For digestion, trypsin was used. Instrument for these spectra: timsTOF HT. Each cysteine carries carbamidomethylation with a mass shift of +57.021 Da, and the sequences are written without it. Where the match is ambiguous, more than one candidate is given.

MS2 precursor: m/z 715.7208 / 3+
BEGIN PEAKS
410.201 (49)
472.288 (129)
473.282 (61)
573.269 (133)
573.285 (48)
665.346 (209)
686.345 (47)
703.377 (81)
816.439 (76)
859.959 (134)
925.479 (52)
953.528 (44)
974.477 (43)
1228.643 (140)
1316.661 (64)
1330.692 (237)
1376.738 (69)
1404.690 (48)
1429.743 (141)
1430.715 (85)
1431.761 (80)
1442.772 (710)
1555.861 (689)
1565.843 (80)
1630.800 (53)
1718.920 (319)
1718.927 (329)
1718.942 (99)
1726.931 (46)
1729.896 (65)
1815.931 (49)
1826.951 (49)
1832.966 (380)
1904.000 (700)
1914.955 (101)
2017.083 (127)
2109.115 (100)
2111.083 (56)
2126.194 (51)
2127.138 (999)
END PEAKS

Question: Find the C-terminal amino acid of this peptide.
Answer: R, arginine.

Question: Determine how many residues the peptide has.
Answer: 18 residues in total.

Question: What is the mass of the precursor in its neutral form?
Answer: A neutral mass of 2144.141 Da follows from (m/z − 1.00728) × 3.

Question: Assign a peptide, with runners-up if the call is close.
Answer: QLANYLLTLEQNRDANLR (prob. 0.99)

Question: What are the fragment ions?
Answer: 410.20: b4-NH3, 473.28: y4, 573.27: b5-NH3, 665.35: y11^2+, 686.35: b6-NH3, 703.38: b6, 859.96: y14^2+, 1228.64: y10, 1442.77: y12, 1555.86: y13, 1718.92: y14, 1815.93: y15-NH3, 1832.97: y15, 1904.00: y16, 2017.08: y17

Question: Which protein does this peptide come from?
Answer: M13 family peptidase (D1632_14280, A0A3M7LC85), residues 248 to 265; number of other genes with the same peptide: 1.

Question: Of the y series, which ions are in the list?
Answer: y4, y10, y11, y12, y13, y14, y15, y16 and y17.

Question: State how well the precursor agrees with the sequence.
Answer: That is an error of +3.1 ppm, since the calculated m/z is 715.7185.